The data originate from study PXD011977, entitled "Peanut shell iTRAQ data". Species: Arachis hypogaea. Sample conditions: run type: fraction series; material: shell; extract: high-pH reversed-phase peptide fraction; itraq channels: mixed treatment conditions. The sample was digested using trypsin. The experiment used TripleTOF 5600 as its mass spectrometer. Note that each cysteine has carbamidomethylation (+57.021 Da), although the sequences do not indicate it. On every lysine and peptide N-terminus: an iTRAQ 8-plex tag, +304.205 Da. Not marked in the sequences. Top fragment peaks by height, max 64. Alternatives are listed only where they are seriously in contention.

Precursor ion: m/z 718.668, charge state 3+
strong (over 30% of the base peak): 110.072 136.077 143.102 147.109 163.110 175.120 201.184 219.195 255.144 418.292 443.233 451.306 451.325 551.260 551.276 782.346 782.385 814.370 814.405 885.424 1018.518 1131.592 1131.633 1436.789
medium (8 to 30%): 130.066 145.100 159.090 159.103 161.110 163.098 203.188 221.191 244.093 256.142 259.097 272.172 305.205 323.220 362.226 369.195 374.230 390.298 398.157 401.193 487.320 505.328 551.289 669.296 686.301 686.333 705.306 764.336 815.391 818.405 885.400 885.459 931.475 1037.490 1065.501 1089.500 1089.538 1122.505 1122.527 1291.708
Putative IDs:
- MDSSGPWGFAGANEGNPR (prob. 99%)
PTMs: only the fixed ones; Molecular formula: C85[13C]7H136N27[15N]O30S; Monoisotopic mass: 2152.9903 Da; Explained intensity: 24%; Bond coverage: 9 of 17; Precursor neutral mass: 2152.982 Da; Residues whose order the peaks leave open: M1-D2, S3-W7, G11-A12, N13-E14, G15-N16
Ion assignments: 175.120 y1, 272.172 y2, 443.233 y4, 686.333 y6, 814.370 y8, 885.424 y9, 1089.500 y11, 551.276 b2, 1065.501 b7, 1122.527 b8, 255.144 y2-NH3, 369.195 y3-NH3, 669.296 y6-NH3, 159.090 immonium W